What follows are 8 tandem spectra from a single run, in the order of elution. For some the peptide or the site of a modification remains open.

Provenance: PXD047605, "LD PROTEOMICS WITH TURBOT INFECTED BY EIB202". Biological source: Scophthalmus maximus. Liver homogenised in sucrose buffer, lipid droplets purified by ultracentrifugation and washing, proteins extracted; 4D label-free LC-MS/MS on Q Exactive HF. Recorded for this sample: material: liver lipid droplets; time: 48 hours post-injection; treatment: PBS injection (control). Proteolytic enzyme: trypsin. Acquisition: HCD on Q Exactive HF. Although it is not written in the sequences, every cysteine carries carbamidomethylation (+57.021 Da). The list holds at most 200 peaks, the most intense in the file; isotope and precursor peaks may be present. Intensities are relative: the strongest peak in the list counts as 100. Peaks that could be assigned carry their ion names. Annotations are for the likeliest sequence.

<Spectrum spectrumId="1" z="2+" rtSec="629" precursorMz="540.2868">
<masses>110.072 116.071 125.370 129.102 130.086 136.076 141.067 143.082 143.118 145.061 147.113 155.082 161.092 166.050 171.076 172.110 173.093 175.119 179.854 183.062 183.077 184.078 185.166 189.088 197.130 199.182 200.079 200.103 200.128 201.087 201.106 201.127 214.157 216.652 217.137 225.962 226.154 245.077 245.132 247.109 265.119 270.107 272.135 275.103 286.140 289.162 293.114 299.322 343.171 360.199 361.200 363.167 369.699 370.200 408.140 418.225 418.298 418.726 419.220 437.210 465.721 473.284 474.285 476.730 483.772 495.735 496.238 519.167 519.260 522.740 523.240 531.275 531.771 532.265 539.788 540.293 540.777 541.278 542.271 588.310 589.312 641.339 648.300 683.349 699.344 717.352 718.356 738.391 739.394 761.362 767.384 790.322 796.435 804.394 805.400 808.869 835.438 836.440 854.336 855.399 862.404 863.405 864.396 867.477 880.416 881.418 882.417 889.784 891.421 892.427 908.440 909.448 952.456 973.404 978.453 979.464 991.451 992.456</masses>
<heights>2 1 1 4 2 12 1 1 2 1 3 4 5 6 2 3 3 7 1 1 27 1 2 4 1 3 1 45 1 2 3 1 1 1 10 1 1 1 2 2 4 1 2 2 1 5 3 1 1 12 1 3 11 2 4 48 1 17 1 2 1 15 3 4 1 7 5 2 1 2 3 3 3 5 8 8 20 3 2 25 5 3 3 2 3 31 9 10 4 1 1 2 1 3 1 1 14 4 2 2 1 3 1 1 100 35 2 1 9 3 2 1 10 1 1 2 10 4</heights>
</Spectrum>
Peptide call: no confident match
Neutral mass: 1078.559 Da
A peptide near this m/z would explain some peaks: AQYEDIANR/2 at m/z 540.26, with 175.12 y1, 200.10 b2, 289.16 y2, 360.20 y3, 363.17 b3, 473.28 y4, 588.31 y5, 717.35 y6, 880.42 y7

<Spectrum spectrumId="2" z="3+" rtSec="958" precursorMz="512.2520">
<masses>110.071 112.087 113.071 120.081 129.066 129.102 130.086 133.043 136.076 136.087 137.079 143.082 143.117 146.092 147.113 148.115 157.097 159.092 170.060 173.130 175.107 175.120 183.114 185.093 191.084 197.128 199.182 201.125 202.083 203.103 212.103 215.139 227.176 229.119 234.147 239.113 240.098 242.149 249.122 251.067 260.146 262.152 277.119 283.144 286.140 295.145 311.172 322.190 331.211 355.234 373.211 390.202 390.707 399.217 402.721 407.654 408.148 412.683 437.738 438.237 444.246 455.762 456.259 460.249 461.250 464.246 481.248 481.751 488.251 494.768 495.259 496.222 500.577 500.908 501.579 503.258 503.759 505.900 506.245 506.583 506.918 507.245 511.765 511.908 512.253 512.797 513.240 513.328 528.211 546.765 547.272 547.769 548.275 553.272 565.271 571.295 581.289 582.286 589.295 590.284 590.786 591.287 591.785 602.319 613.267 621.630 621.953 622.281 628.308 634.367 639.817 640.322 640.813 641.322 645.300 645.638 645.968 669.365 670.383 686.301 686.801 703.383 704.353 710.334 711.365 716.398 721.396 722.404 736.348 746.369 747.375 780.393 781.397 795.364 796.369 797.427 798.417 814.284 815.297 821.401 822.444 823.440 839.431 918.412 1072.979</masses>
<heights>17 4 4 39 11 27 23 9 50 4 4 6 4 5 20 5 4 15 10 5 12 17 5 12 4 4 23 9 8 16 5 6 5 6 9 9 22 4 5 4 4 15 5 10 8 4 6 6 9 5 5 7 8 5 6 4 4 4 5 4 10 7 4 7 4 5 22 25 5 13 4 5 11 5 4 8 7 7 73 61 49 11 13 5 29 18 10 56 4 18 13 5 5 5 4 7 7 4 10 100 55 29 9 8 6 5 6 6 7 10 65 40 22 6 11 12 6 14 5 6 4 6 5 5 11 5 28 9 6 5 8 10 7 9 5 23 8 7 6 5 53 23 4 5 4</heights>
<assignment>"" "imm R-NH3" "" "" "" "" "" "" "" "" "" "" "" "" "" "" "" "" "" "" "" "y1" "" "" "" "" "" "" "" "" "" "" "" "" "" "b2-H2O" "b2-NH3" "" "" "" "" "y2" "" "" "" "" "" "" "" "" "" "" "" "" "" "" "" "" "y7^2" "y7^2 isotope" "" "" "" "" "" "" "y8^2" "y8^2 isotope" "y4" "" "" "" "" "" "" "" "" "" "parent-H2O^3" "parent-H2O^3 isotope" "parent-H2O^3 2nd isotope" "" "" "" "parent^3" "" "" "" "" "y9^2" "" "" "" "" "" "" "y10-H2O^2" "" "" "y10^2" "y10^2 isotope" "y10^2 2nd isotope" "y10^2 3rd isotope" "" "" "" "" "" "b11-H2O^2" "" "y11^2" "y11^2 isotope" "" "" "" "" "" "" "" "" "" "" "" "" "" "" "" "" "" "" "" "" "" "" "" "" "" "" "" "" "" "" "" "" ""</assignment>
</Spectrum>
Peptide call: QQVSMSMVRPESR (confidence 0.98)
PTMs: none
Neutral mass: 1533.734 Da

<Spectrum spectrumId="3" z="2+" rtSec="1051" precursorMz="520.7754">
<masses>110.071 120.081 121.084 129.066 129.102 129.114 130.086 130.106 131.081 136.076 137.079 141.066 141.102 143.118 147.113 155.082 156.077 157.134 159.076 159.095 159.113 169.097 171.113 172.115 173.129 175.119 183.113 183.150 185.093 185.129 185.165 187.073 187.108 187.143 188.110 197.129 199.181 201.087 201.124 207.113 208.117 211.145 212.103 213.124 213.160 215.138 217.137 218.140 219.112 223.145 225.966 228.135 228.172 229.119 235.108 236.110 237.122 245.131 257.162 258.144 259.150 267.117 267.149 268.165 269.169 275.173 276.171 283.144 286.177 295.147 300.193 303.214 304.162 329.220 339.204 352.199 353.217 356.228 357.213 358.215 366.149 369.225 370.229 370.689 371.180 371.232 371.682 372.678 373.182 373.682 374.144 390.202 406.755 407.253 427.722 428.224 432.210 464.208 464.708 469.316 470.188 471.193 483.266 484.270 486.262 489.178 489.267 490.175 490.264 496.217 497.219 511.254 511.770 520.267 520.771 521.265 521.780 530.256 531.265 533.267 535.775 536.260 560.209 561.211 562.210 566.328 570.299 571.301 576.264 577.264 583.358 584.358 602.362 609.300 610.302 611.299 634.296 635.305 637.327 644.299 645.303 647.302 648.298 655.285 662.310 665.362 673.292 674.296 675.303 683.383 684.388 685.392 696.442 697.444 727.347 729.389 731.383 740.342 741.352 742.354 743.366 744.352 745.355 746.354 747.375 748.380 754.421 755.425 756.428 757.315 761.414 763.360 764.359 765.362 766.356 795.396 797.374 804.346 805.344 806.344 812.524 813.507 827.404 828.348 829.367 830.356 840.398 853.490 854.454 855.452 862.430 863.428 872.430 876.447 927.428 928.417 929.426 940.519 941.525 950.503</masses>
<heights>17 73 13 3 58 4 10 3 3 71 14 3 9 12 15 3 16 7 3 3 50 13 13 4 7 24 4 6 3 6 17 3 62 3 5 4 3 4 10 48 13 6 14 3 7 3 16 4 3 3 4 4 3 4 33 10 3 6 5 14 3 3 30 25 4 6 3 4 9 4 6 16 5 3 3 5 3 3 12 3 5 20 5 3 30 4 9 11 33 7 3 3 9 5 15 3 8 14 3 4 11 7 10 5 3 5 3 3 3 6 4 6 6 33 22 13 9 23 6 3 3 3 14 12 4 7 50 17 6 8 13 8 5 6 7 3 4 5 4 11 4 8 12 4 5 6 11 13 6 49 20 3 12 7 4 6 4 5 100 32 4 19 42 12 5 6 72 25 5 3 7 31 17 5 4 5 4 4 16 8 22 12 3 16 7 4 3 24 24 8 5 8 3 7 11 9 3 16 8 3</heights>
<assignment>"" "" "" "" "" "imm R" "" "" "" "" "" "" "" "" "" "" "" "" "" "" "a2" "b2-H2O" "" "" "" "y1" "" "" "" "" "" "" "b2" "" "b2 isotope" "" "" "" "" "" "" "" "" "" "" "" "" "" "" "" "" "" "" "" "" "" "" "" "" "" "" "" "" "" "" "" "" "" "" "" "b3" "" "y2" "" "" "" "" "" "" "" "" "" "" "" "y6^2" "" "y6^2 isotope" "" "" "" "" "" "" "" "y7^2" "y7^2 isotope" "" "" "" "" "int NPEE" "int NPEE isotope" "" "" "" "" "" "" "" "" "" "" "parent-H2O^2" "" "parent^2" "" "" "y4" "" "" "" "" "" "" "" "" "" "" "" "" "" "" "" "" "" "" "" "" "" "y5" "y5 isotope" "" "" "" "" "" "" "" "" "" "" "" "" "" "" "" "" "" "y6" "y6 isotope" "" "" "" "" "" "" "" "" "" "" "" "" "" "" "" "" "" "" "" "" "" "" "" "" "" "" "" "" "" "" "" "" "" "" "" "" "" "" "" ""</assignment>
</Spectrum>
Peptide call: SVLPNPEER (confidence 0.75)
Neutral mass: 1039.536 Da
Apparently also in the isolation window: KGVAINLVTEDDKR/3 at m/z 519.96, with 303.21 y2, 356.23 b4, 469.32 b5, 533.27 y4, 583.36 b6, 662.31 y5, 696.44 b7, 763.36 y6, 862.43 y7

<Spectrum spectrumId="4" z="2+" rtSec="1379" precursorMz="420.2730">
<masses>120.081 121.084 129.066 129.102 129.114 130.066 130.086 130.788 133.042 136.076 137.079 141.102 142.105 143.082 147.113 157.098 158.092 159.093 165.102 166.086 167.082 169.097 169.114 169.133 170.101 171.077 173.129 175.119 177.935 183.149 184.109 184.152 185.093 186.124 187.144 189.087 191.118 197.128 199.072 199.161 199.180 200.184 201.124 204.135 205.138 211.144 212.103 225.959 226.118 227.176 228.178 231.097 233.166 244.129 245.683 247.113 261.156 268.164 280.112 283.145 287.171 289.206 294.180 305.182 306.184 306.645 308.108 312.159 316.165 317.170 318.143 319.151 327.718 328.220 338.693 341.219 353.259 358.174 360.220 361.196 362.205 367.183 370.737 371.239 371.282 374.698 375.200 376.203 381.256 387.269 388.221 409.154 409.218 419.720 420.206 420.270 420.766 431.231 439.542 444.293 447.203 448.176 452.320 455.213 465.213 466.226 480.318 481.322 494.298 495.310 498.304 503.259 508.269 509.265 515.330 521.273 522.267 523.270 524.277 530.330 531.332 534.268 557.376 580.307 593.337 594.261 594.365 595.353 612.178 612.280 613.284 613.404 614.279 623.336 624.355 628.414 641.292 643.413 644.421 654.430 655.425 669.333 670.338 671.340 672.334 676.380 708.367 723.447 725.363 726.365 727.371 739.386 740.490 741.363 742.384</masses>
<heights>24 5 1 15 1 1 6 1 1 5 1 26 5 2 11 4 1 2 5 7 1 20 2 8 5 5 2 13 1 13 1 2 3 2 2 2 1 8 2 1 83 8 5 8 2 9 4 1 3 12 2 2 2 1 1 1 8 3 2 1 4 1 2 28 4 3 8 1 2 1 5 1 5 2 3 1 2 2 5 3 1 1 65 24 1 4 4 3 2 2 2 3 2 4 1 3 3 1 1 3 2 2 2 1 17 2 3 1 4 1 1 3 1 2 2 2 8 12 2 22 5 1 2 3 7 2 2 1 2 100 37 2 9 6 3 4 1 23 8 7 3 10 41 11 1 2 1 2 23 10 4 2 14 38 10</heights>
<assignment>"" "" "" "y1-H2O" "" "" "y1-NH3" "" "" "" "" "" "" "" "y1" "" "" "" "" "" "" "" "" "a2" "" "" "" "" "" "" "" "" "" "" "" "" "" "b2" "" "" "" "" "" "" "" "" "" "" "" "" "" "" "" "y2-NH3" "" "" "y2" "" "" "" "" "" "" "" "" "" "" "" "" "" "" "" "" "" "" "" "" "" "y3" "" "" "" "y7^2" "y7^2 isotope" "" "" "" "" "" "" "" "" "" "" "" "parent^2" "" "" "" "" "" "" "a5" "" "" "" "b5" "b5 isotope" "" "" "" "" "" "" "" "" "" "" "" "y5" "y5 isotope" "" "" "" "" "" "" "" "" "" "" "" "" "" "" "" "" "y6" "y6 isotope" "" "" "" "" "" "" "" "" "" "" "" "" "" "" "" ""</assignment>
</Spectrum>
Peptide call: VPLGIVNK (confidence 0.85)
PTMs: none
Neutral mass: 838.531 Da
Apparently also in the isolation window: LIFCTGK/2 at m/z 419.73, with 204.14 y2, 227.18 b2, 305.18 y3, 465.21 y4, 612.28 y5, 725.36 y6

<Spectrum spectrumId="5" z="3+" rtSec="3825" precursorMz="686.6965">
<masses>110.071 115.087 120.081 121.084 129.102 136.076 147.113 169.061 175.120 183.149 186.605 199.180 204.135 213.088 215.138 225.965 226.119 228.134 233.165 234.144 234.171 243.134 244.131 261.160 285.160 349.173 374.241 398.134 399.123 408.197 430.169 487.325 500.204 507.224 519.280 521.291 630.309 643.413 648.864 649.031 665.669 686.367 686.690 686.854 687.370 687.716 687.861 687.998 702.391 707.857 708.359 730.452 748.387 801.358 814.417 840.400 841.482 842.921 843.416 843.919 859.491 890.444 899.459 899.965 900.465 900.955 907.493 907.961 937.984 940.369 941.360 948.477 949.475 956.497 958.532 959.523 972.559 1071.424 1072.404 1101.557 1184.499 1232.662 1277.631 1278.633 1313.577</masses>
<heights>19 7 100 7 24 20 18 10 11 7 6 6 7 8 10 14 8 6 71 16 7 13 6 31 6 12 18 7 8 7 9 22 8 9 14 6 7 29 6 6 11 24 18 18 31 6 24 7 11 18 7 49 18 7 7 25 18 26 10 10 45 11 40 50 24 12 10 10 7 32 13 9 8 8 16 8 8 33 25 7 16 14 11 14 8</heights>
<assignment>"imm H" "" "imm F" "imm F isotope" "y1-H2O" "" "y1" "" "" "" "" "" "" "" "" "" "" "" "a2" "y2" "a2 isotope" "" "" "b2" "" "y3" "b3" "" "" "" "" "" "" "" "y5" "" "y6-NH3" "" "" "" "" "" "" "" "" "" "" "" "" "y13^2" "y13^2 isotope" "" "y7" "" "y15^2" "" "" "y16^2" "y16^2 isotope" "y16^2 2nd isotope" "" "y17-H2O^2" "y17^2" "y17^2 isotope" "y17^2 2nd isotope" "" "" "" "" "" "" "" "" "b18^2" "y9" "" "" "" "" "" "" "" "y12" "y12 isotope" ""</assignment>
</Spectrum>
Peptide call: FLLGNVHGFDPLTQAVDSK (confidence 0.99)
PTMs: none
Neutral mass: 2057.068 Da

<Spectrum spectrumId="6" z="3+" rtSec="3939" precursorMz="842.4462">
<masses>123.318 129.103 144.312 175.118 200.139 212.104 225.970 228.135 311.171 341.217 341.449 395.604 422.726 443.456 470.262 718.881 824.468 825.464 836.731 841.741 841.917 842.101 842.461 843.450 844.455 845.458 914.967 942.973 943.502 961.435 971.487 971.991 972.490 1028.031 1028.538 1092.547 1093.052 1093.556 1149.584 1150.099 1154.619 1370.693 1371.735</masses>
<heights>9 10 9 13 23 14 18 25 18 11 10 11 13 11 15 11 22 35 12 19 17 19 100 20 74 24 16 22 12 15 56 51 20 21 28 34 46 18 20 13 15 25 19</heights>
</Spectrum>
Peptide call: none found
Neutral mass: 2524.317 Da

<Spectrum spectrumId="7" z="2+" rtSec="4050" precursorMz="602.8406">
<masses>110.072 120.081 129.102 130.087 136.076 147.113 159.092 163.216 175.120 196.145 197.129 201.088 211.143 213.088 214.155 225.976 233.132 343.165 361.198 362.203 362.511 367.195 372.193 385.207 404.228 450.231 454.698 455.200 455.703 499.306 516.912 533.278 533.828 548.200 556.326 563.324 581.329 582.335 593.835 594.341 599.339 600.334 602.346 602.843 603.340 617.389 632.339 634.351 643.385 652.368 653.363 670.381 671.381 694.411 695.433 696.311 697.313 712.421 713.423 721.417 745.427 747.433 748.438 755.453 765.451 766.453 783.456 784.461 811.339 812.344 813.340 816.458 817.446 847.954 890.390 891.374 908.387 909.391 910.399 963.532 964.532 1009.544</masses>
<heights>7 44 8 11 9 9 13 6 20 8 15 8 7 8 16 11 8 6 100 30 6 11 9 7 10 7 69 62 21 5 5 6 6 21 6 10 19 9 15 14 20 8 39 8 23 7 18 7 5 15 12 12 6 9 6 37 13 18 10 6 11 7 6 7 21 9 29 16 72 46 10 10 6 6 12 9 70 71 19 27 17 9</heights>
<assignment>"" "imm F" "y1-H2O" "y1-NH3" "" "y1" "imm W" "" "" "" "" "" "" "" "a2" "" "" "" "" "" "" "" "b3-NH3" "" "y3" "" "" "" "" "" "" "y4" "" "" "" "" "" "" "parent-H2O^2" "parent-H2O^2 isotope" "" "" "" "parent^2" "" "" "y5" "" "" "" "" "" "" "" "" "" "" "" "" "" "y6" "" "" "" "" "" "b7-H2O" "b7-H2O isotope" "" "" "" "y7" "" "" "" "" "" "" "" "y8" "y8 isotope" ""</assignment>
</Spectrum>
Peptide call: QLFALVEWAK (confidence 0.98)
PTMs: none
Neutral mass: 1203.667 Da

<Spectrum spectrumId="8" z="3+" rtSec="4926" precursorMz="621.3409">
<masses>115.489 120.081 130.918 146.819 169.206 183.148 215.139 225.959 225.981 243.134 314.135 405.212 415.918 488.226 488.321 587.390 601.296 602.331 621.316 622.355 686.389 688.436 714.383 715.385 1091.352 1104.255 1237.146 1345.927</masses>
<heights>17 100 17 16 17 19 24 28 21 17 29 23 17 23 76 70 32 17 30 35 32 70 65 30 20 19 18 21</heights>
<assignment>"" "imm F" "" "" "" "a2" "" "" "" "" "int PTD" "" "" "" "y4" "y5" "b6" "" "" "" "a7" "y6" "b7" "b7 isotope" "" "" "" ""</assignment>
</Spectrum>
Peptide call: IPAFGDIPTDFTVSLLR (confidence 0.90)
PTMs: none
Neutral mass: 1861.001 Da